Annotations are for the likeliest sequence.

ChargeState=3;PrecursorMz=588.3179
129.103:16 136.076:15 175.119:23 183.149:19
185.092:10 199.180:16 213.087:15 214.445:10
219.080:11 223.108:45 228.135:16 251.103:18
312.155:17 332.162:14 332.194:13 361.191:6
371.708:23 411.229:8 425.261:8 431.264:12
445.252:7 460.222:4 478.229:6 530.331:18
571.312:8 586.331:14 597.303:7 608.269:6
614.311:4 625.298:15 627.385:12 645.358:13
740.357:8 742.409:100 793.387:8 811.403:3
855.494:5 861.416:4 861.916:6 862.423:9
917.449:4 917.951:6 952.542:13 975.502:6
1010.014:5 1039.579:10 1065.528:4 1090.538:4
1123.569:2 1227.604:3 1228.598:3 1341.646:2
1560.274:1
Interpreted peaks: [(129.103, "y1-H2O"), (136.076, "imm(Y)"), (185.092, "SP internal"), (213.087, "PD internal"), (223.108, "a2"), (228.135, "LN internal"), (251.103, "b2"), (312.155, "PDV internal"), (332.194, "y3"), (371.708, "y7(2+)"), (431.264, "y4"), (460.222, "b4-H2O"), (478.229, "b4"), (530.331, "y5"), (597.303, "a5"), (608.269, "b5-NH3"), (625.298, "b5"), (645.358, "y6"), (742.409, "y7"), (793.387, "b7-H2O"), (811.403, "b7"), (855.494, "y8"), (952.542, "y9"), (1039.579, "y10")]
Top hit: SYLNFVSPLPDVVGQK
P(correct): 0.99
Also possible: nothing close
Modified residues: none
Formula: C82H127N19O24
Calculated monoisotopic mass: 1761.9301 Da
Bond coverage: 11 of 15
Neutral mass: 1761.932 Da
Residues whose order the peaks leave open: S1-Y2, L3-N4, G14-K16
Further peaks fit a co-eluting peptide: M(ox)ALIQMGSVEEAVQALIELHNHDLGENHHLR (6+, m/z 587.63): y1 175.119, b2 219.080, b3 332.162, y3 425.261, b4 445.252, y7 862.423, y9 1090.538, y10 1227.604, y11 1341.646

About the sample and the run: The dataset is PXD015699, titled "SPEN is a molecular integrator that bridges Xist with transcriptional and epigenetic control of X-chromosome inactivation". Organism(s): Mus musculus. The sample was digested using trypsin. Tandem mass spectra were obtained on Q Exactive HF-X by means of HCD fragmentation.